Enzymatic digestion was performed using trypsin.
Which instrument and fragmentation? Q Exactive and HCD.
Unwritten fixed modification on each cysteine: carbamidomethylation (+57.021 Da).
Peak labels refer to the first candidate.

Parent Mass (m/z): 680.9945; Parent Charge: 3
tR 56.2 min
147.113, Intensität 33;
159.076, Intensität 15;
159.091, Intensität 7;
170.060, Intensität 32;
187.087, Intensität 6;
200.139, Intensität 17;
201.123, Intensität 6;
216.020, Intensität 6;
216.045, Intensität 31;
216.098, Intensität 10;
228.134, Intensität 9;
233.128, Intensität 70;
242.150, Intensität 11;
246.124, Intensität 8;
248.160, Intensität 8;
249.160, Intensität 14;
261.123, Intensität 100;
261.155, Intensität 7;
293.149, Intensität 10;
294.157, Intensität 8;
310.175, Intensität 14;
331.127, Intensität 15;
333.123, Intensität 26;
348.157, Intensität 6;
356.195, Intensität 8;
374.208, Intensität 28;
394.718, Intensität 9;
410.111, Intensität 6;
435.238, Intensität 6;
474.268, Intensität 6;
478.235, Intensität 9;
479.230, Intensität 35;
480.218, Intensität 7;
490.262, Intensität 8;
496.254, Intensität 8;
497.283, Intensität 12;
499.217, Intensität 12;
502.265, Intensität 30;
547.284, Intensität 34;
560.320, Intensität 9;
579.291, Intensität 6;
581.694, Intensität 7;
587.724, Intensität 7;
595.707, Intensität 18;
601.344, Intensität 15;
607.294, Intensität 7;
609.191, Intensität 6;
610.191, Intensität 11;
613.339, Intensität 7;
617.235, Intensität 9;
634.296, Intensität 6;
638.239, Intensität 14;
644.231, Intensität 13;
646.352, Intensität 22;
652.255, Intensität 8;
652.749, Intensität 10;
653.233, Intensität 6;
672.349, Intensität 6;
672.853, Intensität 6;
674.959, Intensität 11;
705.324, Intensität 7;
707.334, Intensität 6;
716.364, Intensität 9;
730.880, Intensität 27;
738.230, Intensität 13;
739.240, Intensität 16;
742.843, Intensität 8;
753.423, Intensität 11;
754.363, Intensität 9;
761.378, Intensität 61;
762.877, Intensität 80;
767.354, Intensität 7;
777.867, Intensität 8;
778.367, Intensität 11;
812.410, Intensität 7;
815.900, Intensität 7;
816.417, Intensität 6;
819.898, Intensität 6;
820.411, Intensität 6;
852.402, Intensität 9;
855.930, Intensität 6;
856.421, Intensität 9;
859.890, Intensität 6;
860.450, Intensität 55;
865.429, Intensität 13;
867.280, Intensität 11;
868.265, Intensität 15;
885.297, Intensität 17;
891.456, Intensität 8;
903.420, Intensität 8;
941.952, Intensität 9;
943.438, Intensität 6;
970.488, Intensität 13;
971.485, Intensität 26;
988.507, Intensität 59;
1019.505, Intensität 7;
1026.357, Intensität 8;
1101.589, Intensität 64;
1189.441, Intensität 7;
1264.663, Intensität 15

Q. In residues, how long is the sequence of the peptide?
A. Number of residues: 20.

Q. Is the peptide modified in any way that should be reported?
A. Yes (oxidation on M18).

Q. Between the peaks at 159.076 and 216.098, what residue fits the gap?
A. Observed difference: 57.022. Matching residue: glycine (G). Residue mass: 57.021.

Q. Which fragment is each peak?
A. 147.113 [y1 +K], 480.218 [y4 +AM(ox)D], 579.291 [y5 +V], 707.334 [y6 +Q], 820.411 [y7 +L], 891.456 [y8 +A], 1019.505 [y9 +Q], 762.877 [y14++], 812.410 [y15++ +V], 855.930 [y16++ +S], 941.952 [y18++ +GD], 159.076 [b2 +TG], 216.098 [b3 +G], 331.127 [b4 +D], 730.880 [y14-CH4SO++], 754.363 [y14-NH3++], 499.217 [b6-H2O]

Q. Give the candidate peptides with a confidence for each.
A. TGGDSVPAEAHQALQVAM(ox)DK (prob. 0.99)

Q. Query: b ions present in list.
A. b2, b3 and b4.

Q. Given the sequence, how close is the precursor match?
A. theoretical_mz=680.9933; error=+1.7 ppm.